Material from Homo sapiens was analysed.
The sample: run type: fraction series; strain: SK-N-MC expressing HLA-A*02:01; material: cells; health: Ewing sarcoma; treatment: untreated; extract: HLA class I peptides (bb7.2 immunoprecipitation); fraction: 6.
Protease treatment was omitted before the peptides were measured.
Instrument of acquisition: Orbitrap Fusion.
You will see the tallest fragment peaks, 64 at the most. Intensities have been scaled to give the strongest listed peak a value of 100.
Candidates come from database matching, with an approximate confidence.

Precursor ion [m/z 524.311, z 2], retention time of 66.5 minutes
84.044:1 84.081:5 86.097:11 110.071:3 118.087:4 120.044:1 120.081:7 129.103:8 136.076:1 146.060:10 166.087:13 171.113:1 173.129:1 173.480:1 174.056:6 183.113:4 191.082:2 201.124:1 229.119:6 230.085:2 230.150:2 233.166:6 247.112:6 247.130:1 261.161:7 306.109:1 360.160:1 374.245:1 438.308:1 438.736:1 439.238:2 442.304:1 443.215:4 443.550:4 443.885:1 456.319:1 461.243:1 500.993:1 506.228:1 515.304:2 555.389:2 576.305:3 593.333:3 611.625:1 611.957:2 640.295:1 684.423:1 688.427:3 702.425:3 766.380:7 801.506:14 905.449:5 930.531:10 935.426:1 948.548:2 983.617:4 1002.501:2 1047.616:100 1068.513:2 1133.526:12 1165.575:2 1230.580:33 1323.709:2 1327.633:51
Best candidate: VM(ox)ITKLVEV [0.99]
Modifications: oxidation on M2 | Formula: C47H86N10O14S | Calculated monoisotopic mass: 1046.6046 Da | Share of listed intensity explained: 39%
Annotated peaks:
84.044 1 Imm-E-H2O
84.081 5 Imm-K-NH3
86.097 11 Imm-L/I
110.071 3 ?
118.087 4 y1
120.044 1 ?
120.081 7 ?
129.103 8 ?
136.076 1 ?
146.060 10 ?
166.087 13 ?
171.113 1 ?
173.129 1 ?
173.480 1 ?
174.056 6 ?
183.113 4 b2-CH4SO
191.082 2 ?
201.124 1 ?
229.119 6 y2-H2O
230.085 2 ?
230.150 2 ?
233.166 6 ?
247.112 6 b2
247.130 1 y2
261.161 7 ?
306.109 1 ?
360.160 1 ?
374.245 1 ?
438.308 1 ?
438.736 1 ?
439.238 2 ?
442.304 1 ?
443.215 4 ?
443.550 4 ?
443.885 1 ?
456.319 1 ?
461.243 1 b4
500.993 1 ?
506.228 1 ?
515.304 2 precursor-H2O++
555.389 2 ?
576.305 3 ?
593.333 3 ?
611.625 1 ?
611.957 2 ?
640.295 1 ?
684.423 1 ?
688.427 3 y6
702.425 3 b6
766.380 7 ?
801.506 14 ?
905.449 5 ?
930.531 10 b8
935.426 1 ?
948.548 2 y8
983.617 4 ?
1002.501 2 ?
1047.616 100 precursor
1068.513 2 ?
1133.526 12 ?
1165.575 2 ?
1230.580 33 ?
1323.709 2 ?
1327.633 51 ?